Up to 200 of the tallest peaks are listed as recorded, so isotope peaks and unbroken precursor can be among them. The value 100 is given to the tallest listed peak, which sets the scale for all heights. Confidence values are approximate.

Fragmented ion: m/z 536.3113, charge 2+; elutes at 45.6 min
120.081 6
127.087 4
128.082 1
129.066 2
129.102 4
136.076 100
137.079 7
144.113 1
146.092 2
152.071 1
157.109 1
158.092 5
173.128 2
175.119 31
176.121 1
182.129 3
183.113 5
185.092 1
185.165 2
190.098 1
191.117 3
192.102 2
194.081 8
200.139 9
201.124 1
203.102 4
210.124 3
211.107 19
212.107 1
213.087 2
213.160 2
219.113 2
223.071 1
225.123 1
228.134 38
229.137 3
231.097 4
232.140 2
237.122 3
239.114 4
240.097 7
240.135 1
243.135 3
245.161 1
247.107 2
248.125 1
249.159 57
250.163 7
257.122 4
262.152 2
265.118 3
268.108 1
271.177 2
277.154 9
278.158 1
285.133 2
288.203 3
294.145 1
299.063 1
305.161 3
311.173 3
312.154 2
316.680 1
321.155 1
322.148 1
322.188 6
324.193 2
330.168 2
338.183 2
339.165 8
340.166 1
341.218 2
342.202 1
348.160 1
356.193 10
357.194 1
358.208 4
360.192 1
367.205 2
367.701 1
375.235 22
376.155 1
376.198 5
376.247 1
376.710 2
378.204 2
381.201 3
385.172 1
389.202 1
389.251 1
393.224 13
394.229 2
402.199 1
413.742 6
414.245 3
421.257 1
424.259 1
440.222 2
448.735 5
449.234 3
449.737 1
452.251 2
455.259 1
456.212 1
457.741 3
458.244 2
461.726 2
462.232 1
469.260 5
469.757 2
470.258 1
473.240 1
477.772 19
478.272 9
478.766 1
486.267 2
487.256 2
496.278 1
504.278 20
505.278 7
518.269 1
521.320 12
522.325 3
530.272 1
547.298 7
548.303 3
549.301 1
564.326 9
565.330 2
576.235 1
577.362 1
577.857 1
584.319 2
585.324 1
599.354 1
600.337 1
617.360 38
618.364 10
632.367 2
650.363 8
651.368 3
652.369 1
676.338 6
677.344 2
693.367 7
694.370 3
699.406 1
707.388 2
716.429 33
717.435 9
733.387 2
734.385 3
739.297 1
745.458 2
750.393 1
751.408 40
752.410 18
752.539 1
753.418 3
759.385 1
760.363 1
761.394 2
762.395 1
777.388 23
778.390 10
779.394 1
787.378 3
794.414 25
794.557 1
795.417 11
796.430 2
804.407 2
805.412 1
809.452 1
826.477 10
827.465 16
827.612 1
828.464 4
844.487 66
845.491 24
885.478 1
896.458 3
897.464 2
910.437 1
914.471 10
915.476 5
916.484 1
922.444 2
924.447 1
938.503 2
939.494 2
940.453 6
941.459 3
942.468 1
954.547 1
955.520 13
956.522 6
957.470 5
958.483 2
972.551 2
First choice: VQQVLESIR [firm, 99%]
Mods: none; Chemical formula: C46H82N14O15; Theoretical neutral mass: 1070.6084 Da; Mass error: -0.3 ppm; Explained intensity: 44%; Backbone bonds with an ion: 8 of 8; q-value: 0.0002; Protein: Aminopeptidase (PTSG_02947, F2U3T3); Organism: Salpingoeca rosetta; Order not fixed by the main ion series: none
Fragment annotation: 157.109 (y1-18), 158.092 (y1-17), 173.128 (int SI-28), 175.119 (y1), 176.121 (y1 13C), 183.113 (int SI-18), 185.165 (int VL-28), 200.139 (a2), 201.124 (int SI), 210.124 (b2-18), 211.107 (b2-17), 213.160 (int VL), 225.123 (int LE-18), 228.134 (b2), 229.137 (b2 13C), 243.135 (int LE), 257.122 (int QQ), 271.177 (y2-17), 288.203 (y2), 312.154 (int LES-18), 324.193 (int VLE-18), 330.168 (int LES), 338.183 (b3-18), 339.165 (b3-17), 340.166 (b3-17 13C), 341.218 (int QVL), 342.202 (int VLE), 356.193 (b3), 357.194 (b3 13C), 358.208 (y3-17), 375.235 (y3), 413.742 (y7-18(2+)), 414.245 (y7-18(2+) 13C), 455.259 (b4), 470.258 (int QVLE), 477.772 (y8-18(2+)), 478.272 (y8-18(2+) 13C), 486.267 (y4-18), 487.256 (y4-17), 504.278 (y4), 505.278 (y4 13C), 599.354 (y5-18), 600.337 (y5-17), 617.360 (y5), 618.364 (y5 13C), 699.406 (y6-17), 716.429 (y6), 717.435 (y6 13C), 826.477 (y7-18), 827.465 (y7-17), 828.464 (y7-17 13C), 844.487 (y7), 845.491 (y7 13C), 955.520 (y8-17), 956.522 (y8-17 13C), 972.551 (y8)

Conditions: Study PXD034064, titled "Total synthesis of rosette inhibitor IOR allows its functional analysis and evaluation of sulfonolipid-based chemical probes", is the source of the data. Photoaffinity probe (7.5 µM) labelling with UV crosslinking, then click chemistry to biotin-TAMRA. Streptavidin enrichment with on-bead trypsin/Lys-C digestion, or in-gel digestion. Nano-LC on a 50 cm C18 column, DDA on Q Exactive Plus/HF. The sample was digested using trypsin.